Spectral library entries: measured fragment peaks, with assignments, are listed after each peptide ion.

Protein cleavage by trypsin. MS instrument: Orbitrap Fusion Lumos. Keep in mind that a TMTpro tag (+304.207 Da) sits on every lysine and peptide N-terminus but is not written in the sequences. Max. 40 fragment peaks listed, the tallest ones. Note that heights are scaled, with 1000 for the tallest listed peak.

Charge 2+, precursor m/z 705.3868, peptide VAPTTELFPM
- m/z 120.080, ab 112, annotation imm. F
- m/z 213.086, ab 28, annotation int(TE-18)
- m/z 217.133, ab 23
- m/z 226.822, ab 118
- m/z 230.169, ab 22
- m/z 231.096, ab 28, annotation int(TE)
- m/z 247.110, ab 1000, annotation y2
- m/z 264.134, ab 49
- m/z 286.689, ab 27
- m/z 305.214, ab 35, annotation cleaved tag
- m/z 328.208, ab 28
- m/z 356.719, ab 23
- m/z 369.726, ab 371
- m/z 376.287, ab 65, annotation a1
- m/z 378.732, ab 175
- m/z 394.179, ab 67, annotation y3
- m/z 404.282, ab 320, annotation b1
- m/z 420.250, ab 25
- m/z 429.197, ab 32, annotation int(PTTE)
- m/z 434.248, ab 109
- m/z 443.253, ab 98
- m/z 447.325, ab 20, annotation a2
- m/z 451.318, ab 31
- m/z 474.315, ab 19
- m/z 475.319, ab 612, annotation b2
- m/z 548.372, ab 74
- m/z 595.300, ab 20
- m/z 655.408, ab 71, annotation b4-18
- m/z 673.419, ab 185, annotation b4
- m/z 716.461, ab 36
- m/z 756.456, ab 180, annotation b5-18
- m/z 774.466, ab 131, annotation b5
- m/z 859.479, ab 22
- m/z 875.513, ab 68, annotation a6
- m/z 885.497, ab 70, annotation b6-18
- m/z 903.508, ab 708, annotation b6
- m/z 988.596, ab 57, annotation a7
- m/z 1016.592, ab 303, annotation b7
- m/z 1135.662, ab 58, annotation a8
- m/z 1163.661, ab 72, annotation b8
ID confidence: 99%

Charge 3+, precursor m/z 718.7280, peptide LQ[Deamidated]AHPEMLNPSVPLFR
- m/z 110.071, ab 321, annotation imm. H
- m/z 175.119, ab 88, annotation y1
- m/z 199.107, ab 97, annotation int(PE-28)
- m/z 226.816, ab 378
- m/z 226.832, ab 131
- m/z 227.102, ab 275, annotation int(PE)
- m/z 305.161, ab 69, annotation y2-17
- m/z 305.214, ab 69, annotation cleaved tag
- m/z 358.143, ab 305, annotation int(PEM)
- m/z 364.225, ab 146
- m/z 378.222, ab 467, annotation b4(2+)
- m/z 418.298, ab 138, annotation b1
- m/z 451.320, ab 96
- m/z 471.226, ab 92, annotation int(PEML)
- m/z 477.273, ab 225
- m/z 491.269, ab 844, annotation b6(2+)
- m/z 515.296, ab 144, annotation y4-17
- m/z 532.323, ab 329, annotation y4
- m/z 542.791, ab 161
- m/z 547.339, ab 430, annotation b2
- m/z 556.789, ab 428, annotation b7(2+)
- m/z 585.269, ab 83, annotation int(PEMLN)
- m/z 590.381, ab 93, annotation a3
- m/z 613.329, ab 136, annotation b8(2+)
- m/z 618.377, ab 913, annotation b3
- m/z 631.394, ab 68, annotation y5
- m/z 670.353, ab 138, annotation b9(2+)
- m/z 722.826, ab 69
- m/z 727.442, ab 352, annotation a4
- m/z 755.435, ab 653, annotation b4
- m/z 807.878, ab 84
- m/z 815.476, ab 1000, annotation y7
- m/z 929.517, ab 447, annotation y8
- m/z 940.489, ab 70
- m/z 1042.601, ab 204, annotation y9
- m/z 1173.644, ab 183, annotation y10
- m/z 1174.640, ab 194, annotation y10+i
- m/z 1302.680, ab 95, annotation y11
- m/z 1399.740, ab 286, annotation y12
- m/z 1400.739, ab 370, annotation y12+i
ID confidence: 99%